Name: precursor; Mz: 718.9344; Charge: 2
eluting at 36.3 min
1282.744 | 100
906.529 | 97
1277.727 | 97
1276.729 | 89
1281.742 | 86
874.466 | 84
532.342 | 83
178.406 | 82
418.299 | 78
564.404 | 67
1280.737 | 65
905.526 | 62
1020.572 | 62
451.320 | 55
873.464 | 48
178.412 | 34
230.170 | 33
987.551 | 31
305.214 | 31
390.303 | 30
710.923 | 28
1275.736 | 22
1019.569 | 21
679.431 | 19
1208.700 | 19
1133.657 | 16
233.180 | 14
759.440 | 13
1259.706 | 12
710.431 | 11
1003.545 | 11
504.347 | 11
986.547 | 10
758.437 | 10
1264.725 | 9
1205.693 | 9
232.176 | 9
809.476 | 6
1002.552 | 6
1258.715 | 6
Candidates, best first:
1) (+304.21)-LNPEDIK(+304.21) (99%)
Modifications: a TMTpro tag on the N-terminus and a TMTpro tag on K7; Error: +0.7 ppm; Matched intensity: 34%; Backbone bonds with an ion: 5 of 6; Organism: Homo sapiens; Residues whose order the peaks leave open: P3-E4
Fragment matches: [(305.214, "whole tag"), (390.303, "a1"), (418.299, "b1"), (451.320, "y1"), (504.347, "a2"), (532.342, "b2"), (564.404, "y2"), (679.431, "y3"), (758.437, "b4"), (873.464, "b5"), (905.526, "y5"), (986.547, "b6"), (1002.552, "y6-NH3"), (1019.569, "y6")]

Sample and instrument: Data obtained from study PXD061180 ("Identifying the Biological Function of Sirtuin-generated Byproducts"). The material is from Homo sapiens. Enzyme: trypsin. The mass spectrometer used was Orbitrap Fusion Lumos, with HCD as the fragmentation method.